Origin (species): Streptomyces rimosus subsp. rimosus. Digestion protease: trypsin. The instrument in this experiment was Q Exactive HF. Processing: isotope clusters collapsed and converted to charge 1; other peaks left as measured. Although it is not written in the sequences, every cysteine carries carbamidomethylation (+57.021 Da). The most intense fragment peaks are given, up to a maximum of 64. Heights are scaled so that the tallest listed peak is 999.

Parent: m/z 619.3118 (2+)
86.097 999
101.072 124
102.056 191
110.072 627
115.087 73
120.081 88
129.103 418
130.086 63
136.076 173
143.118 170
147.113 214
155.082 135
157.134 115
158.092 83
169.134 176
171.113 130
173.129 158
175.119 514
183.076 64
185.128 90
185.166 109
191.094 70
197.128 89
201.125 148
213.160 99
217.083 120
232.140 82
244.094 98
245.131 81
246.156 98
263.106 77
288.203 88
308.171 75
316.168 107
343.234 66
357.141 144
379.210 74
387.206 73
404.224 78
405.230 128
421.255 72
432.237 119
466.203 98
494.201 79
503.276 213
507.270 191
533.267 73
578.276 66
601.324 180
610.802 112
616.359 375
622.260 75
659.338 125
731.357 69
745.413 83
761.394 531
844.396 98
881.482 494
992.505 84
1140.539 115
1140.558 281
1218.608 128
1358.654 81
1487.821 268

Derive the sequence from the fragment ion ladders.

The precursor sits at m/z 619.3118 with charge 2+, so the neutral mass is 1236.609 Da.

The y-ion series, read from the C-terminus, with a start of 19.018 (water plus a proton):
y1 175.119: +156.101 = R
y2 246.156: +71.037 = A
y3 432.237: +186.081 = W
y4 503.276: +71.039 = A
y5 616.359: +113.083 = L/I
y7 881.482: +265.123 = tentatively H + Q, order unknown
y(n) 1140.558: +259.076 = an unresolved gap
Between the last y ion and the whole peptide (MH+): 97.06 = P

b series (read from the N-terminus; start 1.007, a proton):
b2 155.082: +154.075 = tentatively G + P, order unknown
b4 357.141: +202.059 = tentatively A + M, or D + S, order unknown
b5 494.201: +137.060 = H
b6 622.260: +128.059 = Q

b 155.082 plus y 1140.558 differs from the neutral mass plus two protons by 57.02 = G

That gives PG[202.059]HQLAWAR; these steps do not settle the rest. L = Leu or Ile.

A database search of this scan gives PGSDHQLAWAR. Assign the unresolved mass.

202.059 Da is SD, whose residues add up to 202.059.
Calculated mass 1236.600 Da; observed 1236.609 Da.

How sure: very likely
Interpreted peaks: 86.097 [immonium L/I], 101.072 [immonium Q], 110.072 [immonium H], 155.082 [b2], 157.134 [LA-CO internal], 158.092 [y1-NH3], 175.119 [y1], 185.128 [LA internal], 246.156 [y2], 357.141 [b4], 379.210 [HQL internal], 432.237 [y3], 466.203 [a5], 494.201 [b5], 503.276 [y4], 533.267 [y9-H2O++], 610.802 [precursor-NH3++], 616.359 [y5], 622.260 [b6], 881.482 [y7], 1140.558 [y10]